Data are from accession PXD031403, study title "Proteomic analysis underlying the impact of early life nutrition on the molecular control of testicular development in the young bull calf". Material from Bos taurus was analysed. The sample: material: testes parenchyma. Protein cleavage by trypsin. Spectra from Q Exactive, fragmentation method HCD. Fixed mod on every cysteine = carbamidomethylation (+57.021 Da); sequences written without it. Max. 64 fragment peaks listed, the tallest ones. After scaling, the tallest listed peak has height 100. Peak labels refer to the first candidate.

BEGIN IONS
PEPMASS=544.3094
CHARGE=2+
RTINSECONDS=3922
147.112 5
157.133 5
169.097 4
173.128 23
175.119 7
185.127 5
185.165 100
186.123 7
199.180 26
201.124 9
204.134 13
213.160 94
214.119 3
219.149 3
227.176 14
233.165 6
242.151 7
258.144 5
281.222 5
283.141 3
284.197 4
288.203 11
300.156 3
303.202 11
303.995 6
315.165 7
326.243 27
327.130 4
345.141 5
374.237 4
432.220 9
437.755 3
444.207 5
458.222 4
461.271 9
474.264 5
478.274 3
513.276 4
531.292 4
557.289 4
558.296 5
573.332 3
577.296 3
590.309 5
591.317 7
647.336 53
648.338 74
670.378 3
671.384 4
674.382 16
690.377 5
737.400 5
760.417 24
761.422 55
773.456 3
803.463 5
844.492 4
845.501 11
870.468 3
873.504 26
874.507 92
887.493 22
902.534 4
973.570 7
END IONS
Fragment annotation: {"y_1+ +R": 175.119, "y_2+ +L": 288.203, "y_4+ +AD": 474.264, "y_6+ +SL": 674.382, "y_7+ +V": 773.456, "y_8+ +N": 887.493, "b_2+ +TV": 201.124, "b_3+ +N": 315.165, "y_8-NH3+": 870.468, "a_2+": 173.128}
Candidates, best first:
  TVNVSLADLR, 0.90
Molecular formula: C46H82N14O16 | Calculated mass: 1086.6033 Da | Precursor mass error: +0.8 ppm | Bond coverage: 6 of 9 | Source protein: Pleckstrin homology domain containing A5 (PLEKHA5, A0A3Q1MKS3) | Species: Bos taurus | Precursor neutral mass: 1086.604 Da